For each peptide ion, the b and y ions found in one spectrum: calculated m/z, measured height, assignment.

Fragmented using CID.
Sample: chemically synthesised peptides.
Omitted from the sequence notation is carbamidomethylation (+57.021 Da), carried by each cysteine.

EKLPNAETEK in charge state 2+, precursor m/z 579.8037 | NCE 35
(258.145,71) b2
(371.229,285) b3
(377.203,48) y3
(451.235,48) y8++
(506.246,24) y4
(515.282,71) y9++
(691.326,24) y6
(788.378,999) y7
(901.463,333) y8

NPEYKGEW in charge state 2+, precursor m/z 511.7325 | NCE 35
(205.097,171) y1
(212.103,86) b2
(316.656,29) b5++
(341.146,114) b3
(341.663,100) y5++
(391.161,43) y3
(406.185,43) y6++
(409.688,29) b7++
(454.711,999) y7++
(504.209,614) b4
(519.256,71) y4
(632.304,57) b5
(682.320,400) y5
(689.325,29) b6
(811.362,228) y6
(818.368,285) b7
(908.415,14) y7

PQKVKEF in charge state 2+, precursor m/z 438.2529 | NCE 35
(166.086,267) y1
(226.119,520) b2
(227.145,42) b4++
(291.192,225) b5++
(295.129,70) y2
(354.214,225) b3
(355.713,999) b6++
(389.727,169) y6++
(423.224,352) y3
(453.282,295) b4
(522.292,267) y4
(581.377,281) b5
(650.387,844) y5
(710.420,155) b6
(778.446,211) y6

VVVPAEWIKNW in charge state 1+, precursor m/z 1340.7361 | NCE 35
(447.235,80) y3
(466.302,10) b5
(560.319,100) y4
(595.345,50) b6
(746.398,180) y5
(781.424,340) b7
(875.441,70) y6
(894.508,999) b8
(946.478,20) y7
(1022.603,50) b9
(1043.531,939) y8
(1136.646,959) b10
(1142.599,410) y9
(1241.668,10) y10

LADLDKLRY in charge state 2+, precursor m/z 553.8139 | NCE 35
(182.081,30) y1
(185.128,90) b2
(290.184,30) y4++
(300.155,330) b3
(338.182,140) y2
(347.698,50) y5++
(385.226,80) b7++
(404.240,310) y6++
(413.239,40) b4
(451.266,260) y3
(461.753,999) y7++
(463.277,519) b8++
(497.272,829) y8++
(528.266,130) b5
(579.361,529) y4
(656.361,30) b6
(694.388,549) y5
(769.445,60) b7
(807.472,250) y6
(922.499,350) y7
(993.536,60) y8

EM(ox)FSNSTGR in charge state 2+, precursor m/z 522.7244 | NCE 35
(175.119,60) y1
(232.140,190) y2
(277.085,100) b2
(333.188,310) y3
(384.685,360) y7++
(420.220,999) y4
(424.154,30) b3
(458.203,60) y8++
(511.186,90) b4
(534.263,290) y5
(621.295,260) y6
(625.229,20) b5
(768.363,490) y7
(870.330,20) b8
(915.399,10) y8

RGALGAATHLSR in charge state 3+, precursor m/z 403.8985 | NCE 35
(175.119,40) y1
(214.130,10) b2
(256.651,270) y4++
(262.151,90) y2
(263.658,40) b6++
(285.167,30) b3
(299.177,30) b7++
(307.174,140) y5++
(342.693,80) y6++
(349.701,60) b8++
(375.235,280) y3
(378.212,50) y7++
(398.251,999) b4
(418.230,110) b9++
(455.272,60) b5
(463.264,30) y9++
(474.772,50) b10++
(498.783,190) y10++
(512.294,270) y4
(518.288,110) b11++
(526.310,210) b6
(527.294,90) y11++
(597.347,170) b7
(613.342,100) y5
(684.379,40) y6
(698.394,110) b8